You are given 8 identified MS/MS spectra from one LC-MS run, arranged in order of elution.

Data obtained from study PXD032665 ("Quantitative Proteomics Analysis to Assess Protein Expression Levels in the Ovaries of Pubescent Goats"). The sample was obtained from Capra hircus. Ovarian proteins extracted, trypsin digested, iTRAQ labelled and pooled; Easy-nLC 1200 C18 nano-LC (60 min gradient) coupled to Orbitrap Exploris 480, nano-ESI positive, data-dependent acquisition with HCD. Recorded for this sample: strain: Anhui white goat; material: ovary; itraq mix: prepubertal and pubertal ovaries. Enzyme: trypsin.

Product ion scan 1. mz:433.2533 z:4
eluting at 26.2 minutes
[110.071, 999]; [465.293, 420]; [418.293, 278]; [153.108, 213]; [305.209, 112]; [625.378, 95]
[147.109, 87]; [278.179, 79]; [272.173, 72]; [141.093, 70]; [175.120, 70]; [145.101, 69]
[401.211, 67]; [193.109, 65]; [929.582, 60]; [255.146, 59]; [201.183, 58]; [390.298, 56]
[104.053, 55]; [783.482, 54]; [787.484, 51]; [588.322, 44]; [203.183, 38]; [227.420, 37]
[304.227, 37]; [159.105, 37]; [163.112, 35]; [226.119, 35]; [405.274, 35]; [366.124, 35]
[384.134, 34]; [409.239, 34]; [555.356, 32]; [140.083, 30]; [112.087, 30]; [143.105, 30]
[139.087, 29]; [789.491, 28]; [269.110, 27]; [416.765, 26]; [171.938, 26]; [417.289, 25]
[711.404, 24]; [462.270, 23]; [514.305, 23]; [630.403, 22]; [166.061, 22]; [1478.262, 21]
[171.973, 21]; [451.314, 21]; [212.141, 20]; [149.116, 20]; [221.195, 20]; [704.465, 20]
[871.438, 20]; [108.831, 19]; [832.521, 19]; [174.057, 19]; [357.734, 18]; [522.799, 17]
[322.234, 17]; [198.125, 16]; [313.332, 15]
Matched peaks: 110.071 (immonium H) | 465.293 (y5(2+)) | 418.293 (b1) | 305.209 (intact tag) | 278.179 (b2(2+)) | 272.173 (y2) | 175.120 (y1) | 401.211 (b4(2+)) | 929.582 (y5) | 255.146 (y2-17) | 390.298 (a1) | 104.053 (immonium M) | 588.322 (y7(2+)) | 555.356 (b2) | 112.087 (immonium R-17) | 416.765 (y4(2+)) | 704.465 (y3) | 832.521 (y4) | 522.799 (y6(2+))
ID: (+304.21)-IHMDPQK(+304.21)PR [secure, 99%]
Mods: an iTRAQ 8-plex tag on the N-terminus and an iTRAQ 8-plex tag on K7
Precursor mass error: -4.5 ppm

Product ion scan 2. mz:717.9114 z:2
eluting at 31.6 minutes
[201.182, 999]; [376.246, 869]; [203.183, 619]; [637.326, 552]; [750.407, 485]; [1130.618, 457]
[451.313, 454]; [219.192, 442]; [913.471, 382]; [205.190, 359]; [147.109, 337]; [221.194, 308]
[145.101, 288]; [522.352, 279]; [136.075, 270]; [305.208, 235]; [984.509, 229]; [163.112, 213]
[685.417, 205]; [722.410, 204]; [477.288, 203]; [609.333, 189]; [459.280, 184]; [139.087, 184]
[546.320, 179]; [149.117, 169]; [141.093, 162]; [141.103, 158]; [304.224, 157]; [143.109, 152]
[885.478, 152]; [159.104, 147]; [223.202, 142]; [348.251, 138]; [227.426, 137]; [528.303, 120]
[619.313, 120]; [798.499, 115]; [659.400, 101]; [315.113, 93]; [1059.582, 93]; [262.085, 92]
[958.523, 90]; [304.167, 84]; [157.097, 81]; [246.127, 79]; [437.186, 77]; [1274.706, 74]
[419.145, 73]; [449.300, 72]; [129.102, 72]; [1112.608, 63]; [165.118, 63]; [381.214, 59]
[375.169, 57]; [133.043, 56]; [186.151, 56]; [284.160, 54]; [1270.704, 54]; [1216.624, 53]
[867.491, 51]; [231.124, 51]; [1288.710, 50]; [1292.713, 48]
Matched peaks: 376.246 (b1) | 637.326 (b3) | 750.407 (b4) | 451.313 (y1) | 913.471 (b5) | 522.352 (y2) | 136.075 (immonium Y) | 984.509 (b6) | 685.417 (y3) | 722.410 (a4) | 477.288 (b2) | 609.333 (a3) | 459.280 (b2-18) | 885.478 (a5) | 348.251 (a1) | 619.313 (b3-18) | 798.499 (y4) | 1059.582 (y6) | 958.523 (y5) | 437.186 (internal C(+57.02)LY) | 449.300 (a2) | 375.169 (internal TC(+57.02)L) | 133.043 (immonium C(cam))
ID: (+304.21)-ATC(+57.02)LYAK(+304.21) [secure, 99%]
Mods: an iTRAQ 8-plex tag on the N-terminus, carbamidomethylation on C3 and an iTRAQ 8-plex tag on K7
Precursor mass error: -5.5 ppm
Protein: Lysosome-associated membrane glycoprotein 2 (LAMP2, A0A452EDI0)

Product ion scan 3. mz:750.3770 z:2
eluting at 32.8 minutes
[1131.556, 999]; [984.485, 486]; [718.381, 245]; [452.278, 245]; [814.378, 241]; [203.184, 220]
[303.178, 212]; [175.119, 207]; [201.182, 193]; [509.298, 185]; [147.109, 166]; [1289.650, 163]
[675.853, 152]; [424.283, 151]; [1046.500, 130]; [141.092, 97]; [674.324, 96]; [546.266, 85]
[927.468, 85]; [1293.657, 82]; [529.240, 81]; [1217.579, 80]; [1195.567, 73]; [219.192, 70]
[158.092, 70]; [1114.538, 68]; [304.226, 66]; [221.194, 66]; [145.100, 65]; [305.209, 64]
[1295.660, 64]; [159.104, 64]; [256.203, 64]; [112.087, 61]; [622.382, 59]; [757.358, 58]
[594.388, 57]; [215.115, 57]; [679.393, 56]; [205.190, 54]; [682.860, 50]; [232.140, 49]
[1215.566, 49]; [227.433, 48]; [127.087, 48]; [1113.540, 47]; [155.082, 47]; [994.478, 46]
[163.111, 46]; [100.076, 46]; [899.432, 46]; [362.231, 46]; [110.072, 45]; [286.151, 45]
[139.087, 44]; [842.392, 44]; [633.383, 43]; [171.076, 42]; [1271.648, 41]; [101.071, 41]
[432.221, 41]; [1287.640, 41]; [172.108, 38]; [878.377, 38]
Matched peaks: 984.485 (y10-64) | 718.381 (parent-64(2+)) | 452.278 (b1) | 814.378 (y8-64) | 303.178 (y3) | 175.119 (y1) | 509.298 (b2) | 424.283 (a1) | 674.324 (y6) | 546.266 (y5) | 927.468 (y9-64) | 529.240 (y5-17) | 158.092 (y1-17) | 112.087 (immonium R-17) | 622.382 (b3) | 757.358 (y7-64) | 594.388 (a3) | 215.115 (y2-17) | 232.140 (y2) | 286.151 (y3-17) | 101.071 (immonium Q) | 432.221 (y4) | 878.377 (y8)
ID: (+304.21)-FGLGM(+15.99)QNEAGR [secure, 99%]
Mods: an iTRAQ 8-plex tag on the N-terminus and oxidation on M5
Precursor mass error: -7.4 ppm
Protein: p97Bcnt protein (p97bcnt, B6F238)

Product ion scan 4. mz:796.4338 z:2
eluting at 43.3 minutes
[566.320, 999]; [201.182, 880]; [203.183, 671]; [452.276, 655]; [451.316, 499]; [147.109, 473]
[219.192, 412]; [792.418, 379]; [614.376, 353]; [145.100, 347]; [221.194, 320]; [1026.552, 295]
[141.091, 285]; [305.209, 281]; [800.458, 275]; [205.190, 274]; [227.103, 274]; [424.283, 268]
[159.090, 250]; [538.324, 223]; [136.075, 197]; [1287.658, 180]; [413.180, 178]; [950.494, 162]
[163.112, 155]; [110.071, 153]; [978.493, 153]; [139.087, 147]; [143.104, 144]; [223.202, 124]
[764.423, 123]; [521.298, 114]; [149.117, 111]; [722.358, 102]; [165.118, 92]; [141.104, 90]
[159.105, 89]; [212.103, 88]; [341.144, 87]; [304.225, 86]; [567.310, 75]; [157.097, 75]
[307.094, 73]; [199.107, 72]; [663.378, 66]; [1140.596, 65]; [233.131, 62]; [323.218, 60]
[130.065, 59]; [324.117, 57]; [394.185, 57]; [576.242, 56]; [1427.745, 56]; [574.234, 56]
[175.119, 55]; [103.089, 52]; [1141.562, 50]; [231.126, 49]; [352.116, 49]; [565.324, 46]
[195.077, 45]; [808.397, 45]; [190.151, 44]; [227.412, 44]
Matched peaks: 566.320 (b2) | 452.276 (b1) | 451.316 (y1) | 792.418 (b4) | 614.376 (y2) | 1026.552 (y5) | 305.209 (intact tag) | 800.458 (y3) | 424.283 (a1) | 159.090 (immonium W) | 538.324 (a2) | 136.075 (immonium Y) | 413.180 (internal PEW) | 950.494 (a5) | 978.493 (b5) | 764.423 (a4) | 341.144 (internal NPE) | 663.378 (b3) | 1140.596 (y6) | 576.242 (internal PEWY) | 1141.562 (b6)
ID: (+304.21)-FNPEWYK(+304.21) [secure, 99%]
Mods: an iTRAQ 8-plex tag on the N-terminus and an iTRAQ 8-plex tag on K7
Precursor mass error: -7.9 ppm

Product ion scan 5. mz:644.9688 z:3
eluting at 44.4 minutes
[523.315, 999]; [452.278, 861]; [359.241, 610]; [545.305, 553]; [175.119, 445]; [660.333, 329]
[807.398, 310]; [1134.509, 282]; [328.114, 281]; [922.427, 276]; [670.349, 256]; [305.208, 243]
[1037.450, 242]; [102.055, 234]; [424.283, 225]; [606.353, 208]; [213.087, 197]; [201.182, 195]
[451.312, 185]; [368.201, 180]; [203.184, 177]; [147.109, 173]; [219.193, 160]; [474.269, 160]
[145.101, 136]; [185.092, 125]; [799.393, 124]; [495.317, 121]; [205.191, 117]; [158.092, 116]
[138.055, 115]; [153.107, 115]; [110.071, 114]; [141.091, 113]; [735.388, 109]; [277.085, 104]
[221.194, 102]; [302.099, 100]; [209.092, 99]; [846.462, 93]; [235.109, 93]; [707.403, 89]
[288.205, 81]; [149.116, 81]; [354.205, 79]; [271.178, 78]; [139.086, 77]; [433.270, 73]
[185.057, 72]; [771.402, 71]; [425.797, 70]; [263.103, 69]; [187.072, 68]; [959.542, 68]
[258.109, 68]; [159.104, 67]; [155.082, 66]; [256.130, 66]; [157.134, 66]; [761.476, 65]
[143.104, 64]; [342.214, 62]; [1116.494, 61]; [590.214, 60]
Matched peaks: 523.315 (b2) | 452.278 (b1) | 359.241 (y3) | 545.305 (y5) | 175.119 (y1) | 660.333 (y6) | 807.398 (y7) | 1134.509 (y10) | 328.114 (internal PDD) | 922.427 (y8) | 670.349 (b3) | 1037.450 (y9) | 102.055 (immonium E) | 424.283 (a1) | 606.353 (b3-64) | 213.087 (internal PD) | 474.269 (y4) | 185.092 (internal PD-28) | 799.393 (b4) | 495.317 (a2) | 158.092 (y1-17) | 277.085 (internal M(+15.99)E) | 302.099 (internal DAD) | 235.109 (internal DF-28) | 288.205 (y2) | 271.178 (y2-17) | 771.402 (a4) | 263.103 (internal DF) | 187.072 (internal DA) | 258.109 (internal ADA) | 342.214 (y3-17) | 1116.494 (y10-18) | 590.214 (internal PDDFD)
ID: (+304.21)-FAM(+15.99)EPDDFDADALR [secure, 99%]
Mods: an iTRAQ 8-plex tag on the N-terminus and oxidation on M3
Precursor mass error: -1.7 ppm

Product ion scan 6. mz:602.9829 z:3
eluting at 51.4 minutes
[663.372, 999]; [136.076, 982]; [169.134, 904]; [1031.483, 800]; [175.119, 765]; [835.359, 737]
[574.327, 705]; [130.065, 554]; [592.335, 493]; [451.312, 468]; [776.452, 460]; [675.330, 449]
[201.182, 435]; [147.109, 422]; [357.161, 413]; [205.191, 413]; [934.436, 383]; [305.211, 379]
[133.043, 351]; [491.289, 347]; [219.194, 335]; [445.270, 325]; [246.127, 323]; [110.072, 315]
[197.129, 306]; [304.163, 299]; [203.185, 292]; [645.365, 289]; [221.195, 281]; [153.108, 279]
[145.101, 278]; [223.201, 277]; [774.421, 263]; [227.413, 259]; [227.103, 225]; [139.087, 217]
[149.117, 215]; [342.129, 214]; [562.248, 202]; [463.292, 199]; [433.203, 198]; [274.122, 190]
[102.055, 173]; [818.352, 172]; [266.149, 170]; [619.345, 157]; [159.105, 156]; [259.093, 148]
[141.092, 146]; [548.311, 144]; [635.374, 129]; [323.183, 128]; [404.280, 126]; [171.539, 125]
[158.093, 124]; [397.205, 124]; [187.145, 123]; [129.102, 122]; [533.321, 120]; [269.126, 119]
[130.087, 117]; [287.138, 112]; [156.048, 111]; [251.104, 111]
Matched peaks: 663.372 (b3) | 1031.483 (y8) | 175.119 (y1) | 835.359 (y6) | 574.327 (b2-18) | 592.335 (b2) | 776.452 (b4) | 675.330 (y5) | 357.161 (internal PVC(+57.02)) | 934.436 (y7) | 305.211 (intact tag) | 133.043 (immonium C(cam)) | 491.289 (b1) | 304.163 (y2) | 645.365 (b3-18) | 562.248 (y4) | 463.292 (a1) | 433.203 (y3) | 102.055 (immonium E) | 635.374 (a3) | 158.093 (y1-17) | 287.138 (y2-17)
ID: (+304.21)-WTALPVC(+57.02)IEEER [secure, 99%]
Mods: an iTRAQ 8-plex tag on the N-terminus and carbamidomethylation on C7
Precursor mass error: -1.1 ppm
Protein: Complement factor H (CFH, A0A452FF76)

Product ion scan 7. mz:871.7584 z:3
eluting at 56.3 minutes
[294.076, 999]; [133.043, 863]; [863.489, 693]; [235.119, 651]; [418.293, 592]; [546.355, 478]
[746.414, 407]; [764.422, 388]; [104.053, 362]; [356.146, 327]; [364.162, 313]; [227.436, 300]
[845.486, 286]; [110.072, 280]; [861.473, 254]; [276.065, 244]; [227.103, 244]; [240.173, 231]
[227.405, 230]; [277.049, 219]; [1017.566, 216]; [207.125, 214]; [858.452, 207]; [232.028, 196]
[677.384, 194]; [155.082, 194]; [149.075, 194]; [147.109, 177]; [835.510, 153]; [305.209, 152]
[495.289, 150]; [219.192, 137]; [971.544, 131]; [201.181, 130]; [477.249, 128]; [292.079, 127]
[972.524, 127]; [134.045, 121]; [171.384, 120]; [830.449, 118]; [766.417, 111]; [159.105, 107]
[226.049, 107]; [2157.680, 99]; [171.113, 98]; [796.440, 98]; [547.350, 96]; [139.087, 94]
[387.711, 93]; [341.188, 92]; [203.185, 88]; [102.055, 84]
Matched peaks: 294.076 (y2) | 133.043 (immonium C(cam)) | 863.489 (b5) | 235.119 (internal PH) | 418.293 (b1) | 546.355 (b2) | 746.414 (b4-18) | 764.422 (b4) | 104.053 (immonium M) | 356.146 (internal PEE) | 845.486 (b5-18) | 110.072 (immonium H) | 276.065 (y2-18) | 227.103 (internal PE) | 1017.566 (b7) | 677.384 (b3) | 155.082 (internal PG) | 305.209 (intact tag) | 495.289 (internal PGILN) | 292.079 (internal MC(+57.02)) | 134.045 (y1) | 171.113 (internal GI) | 796.440 (b12(2+)) | 102.055 (immonium E)
ID: (+304.21)-LQMSVPGILNPHEIPEEMC(+57.02)D [probable, 90%]
Mods: an iTRAQ 8-plex tag on the N-terminus and carbamidomethylation on C19
Precursor mass error: -2.2 ppm

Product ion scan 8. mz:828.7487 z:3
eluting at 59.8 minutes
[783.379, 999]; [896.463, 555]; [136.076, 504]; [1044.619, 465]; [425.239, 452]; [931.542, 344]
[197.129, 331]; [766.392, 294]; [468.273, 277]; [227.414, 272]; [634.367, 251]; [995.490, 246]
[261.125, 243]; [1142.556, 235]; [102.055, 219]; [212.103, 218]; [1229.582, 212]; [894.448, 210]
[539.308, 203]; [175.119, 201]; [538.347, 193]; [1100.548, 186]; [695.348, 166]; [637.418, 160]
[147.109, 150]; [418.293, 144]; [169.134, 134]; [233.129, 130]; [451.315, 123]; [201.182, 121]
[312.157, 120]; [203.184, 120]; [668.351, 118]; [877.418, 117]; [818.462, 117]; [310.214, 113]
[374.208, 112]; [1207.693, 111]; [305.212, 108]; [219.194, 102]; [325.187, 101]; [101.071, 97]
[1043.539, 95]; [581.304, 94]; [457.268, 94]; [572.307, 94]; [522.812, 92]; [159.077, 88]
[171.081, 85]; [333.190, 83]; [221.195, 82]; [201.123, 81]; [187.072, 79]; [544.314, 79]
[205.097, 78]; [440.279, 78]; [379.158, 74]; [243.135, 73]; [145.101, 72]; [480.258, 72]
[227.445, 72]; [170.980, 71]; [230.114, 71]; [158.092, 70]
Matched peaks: 783.379 (b4) | 896.463 (b5) | 136.076 (immonium Y) | 766.392 (y7) | 468.273 (b1) | 995.490 (y9) | 1142.556 (y10) | 102.055 (immonium E) | 212.103 (internal TQ-18) | 1229.582 (b8) | 894.448 (y8) | 539.308 (b2) | 175.119 (y1) | 1100.548 (b7) | 695.348 (y6) | 668.351 (b3) | 877.418 (y8-17) | 305.212 (intact tag) | 101.071 (immonium Q) | 1043.539 (b6) | 581.304 (y5) | 159.077 (internal AS) | 333.190 (y3) | 187.072 (internal GE) | 205.097 (internal FG) | 440.279 (a1) | 243.135 (internal EL) | 480.258 (y4) | 230.114 (internal TQ) | 158.092 (y1-17)
ID: (+304.21)-YAEDIFGELFTQANTFASR [secure, 99%]
Mods: an iTRAQ 8-plex tag on the N-terminus
Precursor mass error: -1.3 ppm
Protein: Wiskott-Aldrich syndrome protein family member (WASF2, A0A452FV80)
Probably mixed in: (+304.21)-LTDPSLLYLEVSTLVSK(+304.21), 3+, precursor 829.49. Ions: 451.315 (y1) | 538.347 (y2) | 634.367 (b3) | 637.418 (y3) | 931.542 (b6) | 1044.619 (b7) | 1207.693 (b8)